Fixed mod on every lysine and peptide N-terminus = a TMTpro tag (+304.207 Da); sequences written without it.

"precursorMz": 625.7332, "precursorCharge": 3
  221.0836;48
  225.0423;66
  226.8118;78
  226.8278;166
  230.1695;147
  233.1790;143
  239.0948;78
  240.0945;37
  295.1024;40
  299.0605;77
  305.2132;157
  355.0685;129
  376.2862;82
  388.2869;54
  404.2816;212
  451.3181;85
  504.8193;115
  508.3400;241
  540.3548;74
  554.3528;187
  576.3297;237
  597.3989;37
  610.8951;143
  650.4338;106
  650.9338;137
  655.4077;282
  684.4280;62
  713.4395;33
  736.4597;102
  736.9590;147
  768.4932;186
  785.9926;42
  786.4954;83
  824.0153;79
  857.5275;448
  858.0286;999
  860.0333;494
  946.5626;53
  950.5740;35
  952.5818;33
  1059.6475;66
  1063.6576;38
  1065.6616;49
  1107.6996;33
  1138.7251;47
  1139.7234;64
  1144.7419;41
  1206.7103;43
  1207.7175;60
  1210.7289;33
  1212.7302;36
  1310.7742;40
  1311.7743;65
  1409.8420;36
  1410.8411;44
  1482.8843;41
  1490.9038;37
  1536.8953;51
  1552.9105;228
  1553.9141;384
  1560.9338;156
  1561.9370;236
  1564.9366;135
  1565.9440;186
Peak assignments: y1 at 451.3181; y2 at 508.3400; y3 at 655.4077; y4 at 768.4932; y6^2 at 650.4338; y8^2 at 736.4597; b1 at 404.2816; b3 at 576.3297; b4^2 at 504.8193; b5 at 1107.6996; b5^2 at 554.3528; b6^2 at 610.8951; b7^2 at 684.4280; a1 at 376.2862; intact tag at 305.2132; y6^2 13C at 650.9338; y8^2 13C at 736.9590
Best match: VGDKVLFGK (confidence 0.99)
Modifications: only the fixed ones
Explained intensity: 31%
Bonds covered: 7 of 8
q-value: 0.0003
Organism: Bdellovibrio bacteriovorus
Observed mass: 1874.178 Da

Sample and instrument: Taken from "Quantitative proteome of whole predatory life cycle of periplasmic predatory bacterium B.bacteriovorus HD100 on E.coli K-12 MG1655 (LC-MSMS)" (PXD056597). Species sampled: Bdellovibrio bacteriovorus HD100. Sample details: strain: HD100 and K-12 MG1655; material: cell pellet; genotype: wild type; medium: Ca/HEPES buffer. Digest: trypsin. Analysis was carried out on Orbitrap Fusion Lumos.